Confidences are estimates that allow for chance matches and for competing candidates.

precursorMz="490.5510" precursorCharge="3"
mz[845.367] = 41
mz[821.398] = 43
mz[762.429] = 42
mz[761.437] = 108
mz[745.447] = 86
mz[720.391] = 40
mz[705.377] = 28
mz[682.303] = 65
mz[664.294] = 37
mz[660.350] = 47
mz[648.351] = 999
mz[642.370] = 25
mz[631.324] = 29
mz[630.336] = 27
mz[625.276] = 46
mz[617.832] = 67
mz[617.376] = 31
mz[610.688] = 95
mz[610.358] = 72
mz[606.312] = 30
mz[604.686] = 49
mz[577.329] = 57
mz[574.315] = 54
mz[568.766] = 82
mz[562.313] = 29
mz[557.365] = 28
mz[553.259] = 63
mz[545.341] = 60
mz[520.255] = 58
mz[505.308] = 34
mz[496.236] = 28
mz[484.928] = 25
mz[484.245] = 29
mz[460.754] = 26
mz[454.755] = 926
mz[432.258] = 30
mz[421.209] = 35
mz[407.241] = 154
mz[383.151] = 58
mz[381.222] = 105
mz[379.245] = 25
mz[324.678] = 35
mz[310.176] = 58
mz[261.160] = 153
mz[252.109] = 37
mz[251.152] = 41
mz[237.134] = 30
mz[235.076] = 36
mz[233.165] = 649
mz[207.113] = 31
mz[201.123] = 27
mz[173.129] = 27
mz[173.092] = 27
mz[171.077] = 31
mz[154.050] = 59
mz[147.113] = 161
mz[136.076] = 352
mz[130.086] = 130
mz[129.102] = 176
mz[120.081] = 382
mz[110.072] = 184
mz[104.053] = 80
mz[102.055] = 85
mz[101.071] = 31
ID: MNHLEYEDQYK
Posterior probability: 99%
Molecular formula: C64H92N16O22S; Precursor mass error: +1.3 ppm; Cleavages seen: 7 of 10; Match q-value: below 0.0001; From protein: Double-strand-break repair protein rad21 homolog (Rad21, Q61550); Location: 206-216; Protein's organism: Mus musculus
Ion assignments: 101.071 Imm-Q, 102.055 Imm-E, 104.053 Imm-M, 110.072 Imm-H, 129.102 y(1)-18, 130.086 y(1)-17, 136.076 Imm-Y, 147.113 y(1), 310.176 y(2), 383.151 b(3), 421.209 y(3)-17, 496.236 b(4), 553.259 y(4), 625.276 b(5), 664.294 y(5)-18, 682.303 y(5), 845.367 y(6)

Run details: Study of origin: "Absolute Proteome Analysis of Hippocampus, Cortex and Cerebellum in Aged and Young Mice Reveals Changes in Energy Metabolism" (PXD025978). Origin (species): Mus musculus. Recorded for this sample: strain: C57BL/10J; extract: SDS lysate, MED FASP LysC and trypsin digest. Enzyme used for proteolysis: trypsin. These are HCD spectra acquired on Q Exactive HF.